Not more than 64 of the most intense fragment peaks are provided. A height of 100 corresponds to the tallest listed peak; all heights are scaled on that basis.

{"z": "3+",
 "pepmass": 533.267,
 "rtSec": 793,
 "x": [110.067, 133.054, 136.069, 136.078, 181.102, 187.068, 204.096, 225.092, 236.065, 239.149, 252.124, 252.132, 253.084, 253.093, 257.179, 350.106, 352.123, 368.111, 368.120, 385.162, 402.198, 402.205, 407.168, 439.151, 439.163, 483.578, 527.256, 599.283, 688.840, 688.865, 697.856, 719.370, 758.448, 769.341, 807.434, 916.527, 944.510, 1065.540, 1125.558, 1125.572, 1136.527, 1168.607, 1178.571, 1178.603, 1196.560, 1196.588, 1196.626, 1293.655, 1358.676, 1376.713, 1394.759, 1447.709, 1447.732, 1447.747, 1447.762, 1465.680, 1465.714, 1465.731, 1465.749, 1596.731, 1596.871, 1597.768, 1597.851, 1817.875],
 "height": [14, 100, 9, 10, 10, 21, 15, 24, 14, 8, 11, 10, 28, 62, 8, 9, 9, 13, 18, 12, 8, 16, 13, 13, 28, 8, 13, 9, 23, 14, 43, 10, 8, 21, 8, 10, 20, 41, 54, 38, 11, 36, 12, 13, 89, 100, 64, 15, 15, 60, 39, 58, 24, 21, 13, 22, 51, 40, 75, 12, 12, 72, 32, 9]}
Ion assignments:
* 1196.588 = b11
* 1597.768 = precursor
* 253.093 = b2
* 1376.713 = b13-H2O
* 1447.709 = b14-H2O
* 1125.558 = b10
* 1465.714 = b14
* 697.856 = b13++
* 1168.607 = a11
* 439.163 = b4
* 225.092 = a2
* 688.840 = b13-H2O++
* 187.068 = y2-NH3
* 368.120 = b3
* 204.096 = y2
* 1293.655 = b12
* 527.256 = precursor-H2O+++
* 1178.571 = b11-H2O
* 385.162 = y4-NH3
* 350.106 = b3-H2O
* 807.434 = b7
* 402.198 = y4
Match: DHDAVLRFNGAPTAN
Estimated confidence: almost certain
Could also be: none in contention
PTMs: none; Calculated monoisotopic mass: 1596.7645 Da; Backbone bonds with an ion: 9 of 14; Source protein: Beta-galactoside alpha-2,6-sialyltransferase 1 (ST6GAL1, P15907); Protein positions: 204-218; Organism: Homo sapiens; Precursor neutral mass: 1596.779 Da; Order not shown by the fragments: D1-H2, V5-R7, F8-G10

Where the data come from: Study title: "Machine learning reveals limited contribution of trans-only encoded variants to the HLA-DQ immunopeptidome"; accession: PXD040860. Organism: Homo sapiens. Recorded for this sample: run type: fraction series; strain: IHW09061; material: HLA-homozygous B lymphoblastoid cells; medium: RPMI with 15% fetal bovine serum and sodium pyruvate; extract: HLA-DQ-bound peptides (SPVL3 antibody affinity eluate); fraction: RP-HPLC fraction 19. No enzymatic digestion preceded the measurement of these peptides. Measured on TripleTOF 5600.